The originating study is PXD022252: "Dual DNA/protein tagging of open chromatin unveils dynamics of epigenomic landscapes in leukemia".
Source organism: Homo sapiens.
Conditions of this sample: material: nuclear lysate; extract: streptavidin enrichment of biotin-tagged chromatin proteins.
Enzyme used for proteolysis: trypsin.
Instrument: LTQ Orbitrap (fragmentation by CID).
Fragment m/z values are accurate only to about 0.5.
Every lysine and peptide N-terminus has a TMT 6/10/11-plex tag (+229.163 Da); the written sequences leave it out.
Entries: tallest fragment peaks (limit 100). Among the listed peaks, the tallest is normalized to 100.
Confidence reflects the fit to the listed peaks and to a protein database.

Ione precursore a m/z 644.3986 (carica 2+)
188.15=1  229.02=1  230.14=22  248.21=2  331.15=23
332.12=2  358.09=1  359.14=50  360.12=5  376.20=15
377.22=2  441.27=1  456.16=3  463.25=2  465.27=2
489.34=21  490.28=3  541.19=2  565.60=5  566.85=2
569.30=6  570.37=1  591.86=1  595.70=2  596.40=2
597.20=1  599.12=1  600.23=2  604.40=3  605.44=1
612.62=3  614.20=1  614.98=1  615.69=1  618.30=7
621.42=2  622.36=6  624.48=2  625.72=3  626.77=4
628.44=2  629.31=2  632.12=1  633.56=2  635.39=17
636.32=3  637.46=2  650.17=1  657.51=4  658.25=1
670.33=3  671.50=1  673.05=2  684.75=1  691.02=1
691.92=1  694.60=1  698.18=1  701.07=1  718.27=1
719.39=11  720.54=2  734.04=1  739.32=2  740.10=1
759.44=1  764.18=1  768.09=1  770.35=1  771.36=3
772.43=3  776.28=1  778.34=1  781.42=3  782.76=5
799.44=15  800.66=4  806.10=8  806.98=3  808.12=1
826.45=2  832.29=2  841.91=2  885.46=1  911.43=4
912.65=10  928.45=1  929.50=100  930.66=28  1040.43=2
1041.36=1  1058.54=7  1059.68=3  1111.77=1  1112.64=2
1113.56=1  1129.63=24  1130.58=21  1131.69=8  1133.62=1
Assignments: {"376.20": "y1", "489.34": "y2", "618.30": "y3", "719.39": "y4", "929.50": "y6", "465.27": "y6++", "359.14": "b1", "456.16": "b2", "569.30": "b3", "670.33": "b4", "799.44": "b5", "911.43": "y6-H2O", "781.42": "b5-H2O", "331.15": "a1", "771.36": "a5", "912.65": "b6 or y6-NH3", "635.39": "prec-H2O++", "360.12": "b1 isotope", "377.22": "y1 isotope", "490.28": "y2 isotope", "570.37": "b3 isotope", "671.50": "b4 isotope", "720.54": "y4 isotope", "930.66": "y6 isotope"}
Suggested sequence: EPLTELK [firm]
Modified residues: only the fixed ones | Molecular formula: C53[13C]8H104N10[15N]2O17 | Calculated mass: 1286.7851 Da | Bond coverage: 6 of 6 | Source protein: Microtubule-actin cross-linking factor 1, isoforms 6/7 (MACF1, O94854) | Residues: 2322-2328 | Protein's organism: Homo sapiens | Order not fixed by the main ion series: none